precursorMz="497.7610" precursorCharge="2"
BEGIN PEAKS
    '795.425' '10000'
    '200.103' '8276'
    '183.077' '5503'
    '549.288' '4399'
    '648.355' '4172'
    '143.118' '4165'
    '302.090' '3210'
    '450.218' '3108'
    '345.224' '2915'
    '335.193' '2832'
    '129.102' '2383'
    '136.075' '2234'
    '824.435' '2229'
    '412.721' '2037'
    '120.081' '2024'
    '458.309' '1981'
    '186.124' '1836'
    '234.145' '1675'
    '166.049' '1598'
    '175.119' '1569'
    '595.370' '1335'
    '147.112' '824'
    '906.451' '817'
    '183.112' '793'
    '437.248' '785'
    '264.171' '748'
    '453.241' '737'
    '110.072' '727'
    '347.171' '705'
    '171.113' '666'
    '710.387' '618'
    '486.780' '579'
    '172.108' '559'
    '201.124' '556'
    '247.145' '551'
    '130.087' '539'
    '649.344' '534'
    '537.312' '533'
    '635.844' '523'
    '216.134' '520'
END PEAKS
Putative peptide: AQFVVDTSK
Chance of being right: 90%
Alternative assignments: none
PTMs: none
Chemical formula: C44H71N11O15
Theoretical neutral mass: 993.5131 Da
Precursor mass error: -5.7 ppm
Cleavages seen: 7 of 8
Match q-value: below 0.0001
Protein match: RNase adaptor protein RapZ (BSQ49_03125, A0A3Q8CCK8)
Position in protein: 136-144
Organism: Liquorilactobacillus hordei
Neutral mass: 993.507 Da
Order not fixed by the main ion series: A1-Q2
What each peak is: 120.08 = imm. F, 129.10 = y(1)-18, 130.09 = y(1)-17, 147.11 = y(1), 172.11 = a(2), 183.08 = b(2)-17, 200.10 = b(2), 216.13 = y(2)-18, 234.15 = y(2), 247.15 = int. FV, 335.19 = y(3), 347.17 = b(3), 450.22 = y(4), 453.24 = y(8)-18^2+, 549.29 = y(5), 648.36 = y(6), 795.43 = y(7), 906.45 = y(8)-17

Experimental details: Experimental condition: organism: Liquorilactobacillus hordei; strain: TMW 1.1822; material: whole culture cells; treatment: none (single culture); time: 10 hour; medium: water kefir medium. The digestion used trypsin. Which instrument and fragmentation? Q Exactive HF and HCD.